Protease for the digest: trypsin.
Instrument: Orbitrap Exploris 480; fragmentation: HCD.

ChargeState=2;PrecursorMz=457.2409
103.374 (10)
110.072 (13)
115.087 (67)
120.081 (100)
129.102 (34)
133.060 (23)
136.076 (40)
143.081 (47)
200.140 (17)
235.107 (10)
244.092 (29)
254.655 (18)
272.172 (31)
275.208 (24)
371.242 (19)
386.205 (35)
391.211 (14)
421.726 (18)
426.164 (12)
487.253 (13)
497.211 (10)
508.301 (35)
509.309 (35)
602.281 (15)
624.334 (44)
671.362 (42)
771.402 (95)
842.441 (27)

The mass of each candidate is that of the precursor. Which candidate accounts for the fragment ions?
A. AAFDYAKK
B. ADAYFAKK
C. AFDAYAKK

A
Ion matches (b and y): 8 for A, 3 for B and 4 for C.

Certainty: 0.99
Fragment assignments: 275.208 y(2); 509.309 y(4); 624.334 y(5); 771.402 y(6); 386.205 y(6)^2+; 842.441 y(7); 421.726 y(7)^2+; 143.081 b(2); 129.102 y(1)-H2O; 115.087 a(2); 200.140 internal AK; 235.107 internal YA; 426.164 internal FDY; 120.081 immonium F; 136.076 immonium Y